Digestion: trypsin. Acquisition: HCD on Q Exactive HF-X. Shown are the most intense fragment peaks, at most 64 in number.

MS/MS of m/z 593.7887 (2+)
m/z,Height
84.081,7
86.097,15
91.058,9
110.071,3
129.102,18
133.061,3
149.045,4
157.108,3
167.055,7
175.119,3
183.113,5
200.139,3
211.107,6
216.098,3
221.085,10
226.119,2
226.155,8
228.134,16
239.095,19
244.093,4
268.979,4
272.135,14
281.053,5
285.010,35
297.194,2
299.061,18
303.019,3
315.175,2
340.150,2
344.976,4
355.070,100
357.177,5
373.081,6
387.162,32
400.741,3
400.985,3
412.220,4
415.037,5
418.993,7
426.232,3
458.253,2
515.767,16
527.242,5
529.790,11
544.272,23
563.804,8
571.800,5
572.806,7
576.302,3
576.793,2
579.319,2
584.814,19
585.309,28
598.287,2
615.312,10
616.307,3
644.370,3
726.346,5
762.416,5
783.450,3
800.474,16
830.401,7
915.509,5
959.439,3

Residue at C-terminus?
That is asparagine (N).

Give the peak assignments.
m/z 133.061: y1
m/z 544.272: y5
m/z 615.312: y6
m/z 830.401: y8
m/z 959.439: y9
m/z 228.134: b2
m/z 357.177: b3
m/z 527.242: y5-NH3
m/z 598.287: y6-NH3
m/z 726.346: y7-NH3
m/z 211.107: b2-NH3
m/z 340.150: b3-NH3
m/z 200.139: a2
m/z 84.081: imm(K-NH3)
m/z 86.097: imm(L/I)

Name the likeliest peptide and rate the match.
1. LNESQAPKADN - confident

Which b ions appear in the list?
b2 and b3.

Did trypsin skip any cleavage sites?
Missed cleavage count: 1; located after K8.

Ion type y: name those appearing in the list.
y1, y5, y6, y8 and y9.